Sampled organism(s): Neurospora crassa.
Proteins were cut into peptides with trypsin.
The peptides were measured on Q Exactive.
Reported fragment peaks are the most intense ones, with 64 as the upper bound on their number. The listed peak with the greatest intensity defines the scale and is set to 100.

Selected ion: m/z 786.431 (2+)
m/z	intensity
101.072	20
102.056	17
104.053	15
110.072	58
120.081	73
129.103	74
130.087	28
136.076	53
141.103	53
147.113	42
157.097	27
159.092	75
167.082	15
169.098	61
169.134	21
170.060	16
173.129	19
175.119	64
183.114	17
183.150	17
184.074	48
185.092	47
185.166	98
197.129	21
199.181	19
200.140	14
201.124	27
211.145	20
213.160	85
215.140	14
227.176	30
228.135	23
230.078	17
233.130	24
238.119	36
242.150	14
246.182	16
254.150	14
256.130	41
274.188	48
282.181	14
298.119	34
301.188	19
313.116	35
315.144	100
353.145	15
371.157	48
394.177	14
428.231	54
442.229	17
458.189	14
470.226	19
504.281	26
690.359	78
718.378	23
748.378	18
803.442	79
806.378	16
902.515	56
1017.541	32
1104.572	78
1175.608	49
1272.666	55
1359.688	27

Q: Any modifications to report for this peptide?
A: Nope.

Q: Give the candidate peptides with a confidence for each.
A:
- VLSPASDVLWTEVR | very likely, 90%

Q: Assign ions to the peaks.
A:
- imm E, 102.056
- imm W, 159.092
- y1, 175.119
- a2, 185.166
- b2, 213.160
- int. SPA-H2O, 238.119
- int. SPA, 256.130
- y2, 274.188
- b3-H2O, 282.181
- int. PASD, 371.157
- int. PASDV, 470.226
- y4, 504.281
- y5, 690.359
- y6, 803.442
- y7, 902.515
- y8, 1017.541
- y9, 1104.572
- y10, 1175.608
- y11, 1272.666
- y12, 1359.688